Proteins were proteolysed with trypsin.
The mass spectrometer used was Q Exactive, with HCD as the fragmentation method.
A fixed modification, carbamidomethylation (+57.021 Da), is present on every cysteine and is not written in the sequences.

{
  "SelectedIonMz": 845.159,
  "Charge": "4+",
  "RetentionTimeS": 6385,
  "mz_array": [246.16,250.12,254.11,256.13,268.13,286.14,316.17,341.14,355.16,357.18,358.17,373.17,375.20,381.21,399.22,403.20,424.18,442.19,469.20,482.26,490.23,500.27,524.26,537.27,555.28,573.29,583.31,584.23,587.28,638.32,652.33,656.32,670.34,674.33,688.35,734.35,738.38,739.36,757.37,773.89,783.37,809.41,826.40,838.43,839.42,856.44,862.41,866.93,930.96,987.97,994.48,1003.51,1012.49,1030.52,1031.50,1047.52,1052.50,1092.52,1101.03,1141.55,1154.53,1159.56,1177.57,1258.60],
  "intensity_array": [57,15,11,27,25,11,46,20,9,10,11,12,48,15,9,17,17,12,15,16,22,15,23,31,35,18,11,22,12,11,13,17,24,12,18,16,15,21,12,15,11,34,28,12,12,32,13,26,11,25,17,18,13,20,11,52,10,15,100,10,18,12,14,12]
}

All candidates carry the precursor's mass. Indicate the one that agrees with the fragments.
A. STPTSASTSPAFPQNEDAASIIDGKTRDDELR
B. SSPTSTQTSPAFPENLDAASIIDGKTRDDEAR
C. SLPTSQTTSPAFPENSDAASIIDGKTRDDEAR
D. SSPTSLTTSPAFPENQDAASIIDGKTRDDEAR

Answer: D, SSPTSLTTSPAFPENQDAASIIDGKTRDDEAR. Matched b and y ions: 2 for A, 13 for B, 13 for C and 24 for D.

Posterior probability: 99%
Fragment ions:
1101.03: y20(2+)
246.16: y2
1047.52: y9
375.20: y3
316.17: internal-PAF
555.28: b6-H2O
809.41: y15(2+)
256.13: internal-SPA
866.93: y16(2+)
268.13: internal-SPT-H2O
987.97: y18(2+)
524.26: y9(2+)
490.23: y4
584.23: internal-PENQD
341.14: internal-PEN
1030.52: b11
573.29: b6
403.20: internal-SPAF
656.32: b7-H2O
734.35: y20(3+)
1092.52: y20-NH3(2+)
469.20: internal-PENQ
738.38: y13(2+)
500.27: internal-PTSLT
773.89: y14(2+)
1177.57: b12
862.41: b9
1012.49: b11-H2O
442.19: b5-H2O
373.17: b4
1159.56: b12-H2O
1258.60: b25(2+)
674.33: b7
839.42: y23(3+)
757.37: b8-H2O
254.11: b3-H2O
930.96: y17(2+)
286.14: internal-SPT
783.37: y21(3+)
358.17: y3-NH3
638.32: y11(2+)
1052.50: y19(2+)
357.18: internal-TSPA
399.22: internal-PTSL
355.16: b4-H2O